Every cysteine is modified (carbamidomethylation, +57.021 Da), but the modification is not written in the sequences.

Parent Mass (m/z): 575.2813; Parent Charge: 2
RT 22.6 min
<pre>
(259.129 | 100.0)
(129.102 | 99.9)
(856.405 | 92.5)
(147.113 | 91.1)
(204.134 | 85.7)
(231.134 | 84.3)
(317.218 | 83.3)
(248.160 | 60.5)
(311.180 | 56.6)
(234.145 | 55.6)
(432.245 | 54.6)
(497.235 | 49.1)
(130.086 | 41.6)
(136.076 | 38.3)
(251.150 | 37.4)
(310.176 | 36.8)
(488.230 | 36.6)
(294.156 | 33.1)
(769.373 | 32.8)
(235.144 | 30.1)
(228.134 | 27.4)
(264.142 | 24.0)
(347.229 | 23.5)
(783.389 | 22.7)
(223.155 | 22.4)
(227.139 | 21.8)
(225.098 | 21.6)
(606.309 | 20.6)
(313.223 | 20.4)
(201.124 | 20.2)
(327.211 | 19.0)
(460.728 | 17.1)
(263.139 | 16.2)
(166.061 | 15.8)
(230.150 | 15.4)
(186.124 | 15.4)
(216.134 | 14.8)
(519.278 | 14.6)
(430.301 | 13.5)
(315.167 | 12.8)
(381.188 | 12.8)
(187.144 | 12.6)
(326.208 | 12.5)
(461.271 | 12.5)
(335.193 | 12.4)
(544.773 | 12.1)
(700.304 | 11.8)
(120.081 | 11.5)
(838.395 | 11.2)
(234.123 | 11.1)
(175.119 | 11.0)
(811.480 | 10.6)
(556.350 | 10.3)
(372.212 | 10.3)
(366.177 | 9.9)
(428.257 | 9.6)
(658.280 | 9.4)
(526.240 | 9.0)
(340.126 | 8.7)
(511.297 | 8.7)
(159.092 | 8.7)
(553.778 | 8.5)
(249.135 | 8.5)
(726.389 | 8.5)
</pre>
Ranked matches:
1. [Carbamyl]-LHSYSSPSTK (99%)
Formula: C49H76N14O18; Monoisotopic mass: 1148.5462 Da; Precursor error: +1.6 ppm; Matched intensity: 46%; Source protein: RNA-binding protein 15 (RBM15, Q96T37); Protein's organism: Homo sapiens; Stretches of unproven order: none
Identified fragments: 129.102 = a1 | 130.086 = y1-NH3 | 136.076 = Imm-Y | 147.113 = y1 | 225.098 = int HS | 230.150 = y2-H2O | 231.134 = y2-NH3 | 248.160 = y2 | 294.156 = b2 | 335.193 = y3 | 381.188 = b3 | 432.245 = y4 | 488.230 = y9-H2O++ | 497.235 = y9++ | 519.278 = y5 | 526.240 = b4-H2O | 606.309 = y6 | 700.304 = b6-H2O | 769.373 = y7 | 838.395 = y8-H2O | 856.405 = y8

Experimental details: The sample under study is from Homo sapiens. Proteins were digested with trypsin. Precursors were fragmented using HCD.